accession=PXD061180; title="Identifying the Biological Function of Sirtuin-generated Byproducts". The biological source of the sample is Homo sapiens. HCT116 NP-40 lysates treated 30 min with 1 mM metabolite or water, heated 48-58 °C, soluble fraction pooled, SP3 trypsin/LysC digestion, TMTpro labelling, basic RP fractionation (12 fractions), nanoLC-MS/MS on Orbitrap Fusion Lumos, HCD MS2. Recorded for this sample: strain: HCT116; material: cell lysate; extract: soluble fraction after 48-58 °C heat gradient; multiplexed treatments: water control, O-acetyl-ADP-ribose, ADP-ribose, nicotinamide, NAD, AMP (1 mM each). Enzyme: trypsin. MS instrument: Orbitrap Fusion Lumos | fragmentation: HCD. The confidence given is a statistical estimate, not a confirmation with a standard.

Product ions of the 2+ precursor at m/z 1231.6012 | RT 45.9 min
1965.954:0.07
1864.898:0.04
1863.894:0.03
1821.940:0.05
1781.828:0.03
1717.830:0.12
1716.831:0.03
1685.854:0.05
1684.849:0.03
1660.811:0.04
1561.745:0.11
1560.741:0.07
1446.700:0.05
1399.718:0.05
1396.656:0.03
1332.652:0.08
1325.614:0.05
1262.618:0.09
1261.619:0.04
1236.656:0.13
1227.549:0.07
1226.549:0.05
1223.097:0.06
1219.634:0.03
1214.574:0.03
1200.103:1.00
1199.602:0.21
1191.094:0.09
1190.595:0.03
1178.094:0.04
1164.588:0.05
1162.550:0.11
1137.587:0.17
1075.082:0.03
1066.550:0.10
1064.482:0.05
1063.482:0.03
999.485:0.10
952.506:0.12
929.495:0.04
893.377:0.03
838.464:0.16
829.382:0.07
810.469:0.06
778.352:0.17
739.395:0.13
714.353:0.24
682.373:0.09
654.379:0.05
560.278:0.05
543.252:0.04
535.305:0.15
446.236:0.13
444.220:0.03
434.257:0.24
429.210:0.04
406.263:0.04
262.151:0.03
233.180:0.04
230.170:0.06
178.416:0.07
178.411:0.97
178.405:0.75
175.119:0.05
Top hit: [+304.2071]-ETFGVNNAVYGIDAM[+15.9949]NPSSR
Probability: 99%
Precursor mass error: +0.4 ppm; Share of listed intensity explained: 49%; Bond coverage: 16 of 19; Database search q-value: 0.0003; Protein match: Eukaryotic translation initiation factor 3 subunit J (EIF3J, O75822); Observed mass: 2461.188 Da
Peak assignments: 175.119 is y1 | 262.151 is y2 | 446.236 is y4 | 560.278 is y5 | 778.352 is y7 | 893.377 is y8 | 1063.482 is y10 | 1226.549 is y11 | 1325.614 is y12 | 1396.656 is y13 | 434.257 is b1 | 535.305 is b2 | 682.373 is b3 | 739.395 is b4 | 838.464 is b5 | 952.506 is b6 | 1066.550 is b7 | 1137.587 is b8 | 1236.656 is b9 | 1399.718 is b10 | 1684.849 is b13 | 429.210 is y4-NH3 | 543.252 is y5-NH3 | 714.353 is y7-CH4SO | 829.382 is y8-CH4SO | 999.485 is y10-CH4SO | 1162.550 is y11-CH4SO | 1261.619 is y12-CH4SO | 1332.652 is y13-CH4SO | 1446.700 is y14-CH4SO | 1560.741 is y15-CH4SO | 1716.831 is y17-CH4SO | 1863.894 is y18-CH4SO | 1219.634 is b9-NH3 | 406.263 is a1 | 654.379 is a3 | 810.469 is a5 | 1199.602 is p-CH4SO++ | 1223.097 is p-NH3++ | 1227.549 is y11 M+1 | 1561.745 is y15-CH4SO M+1 | 1685.854 is b13 M+1 | 1864.898 is y18-CH4SO M+1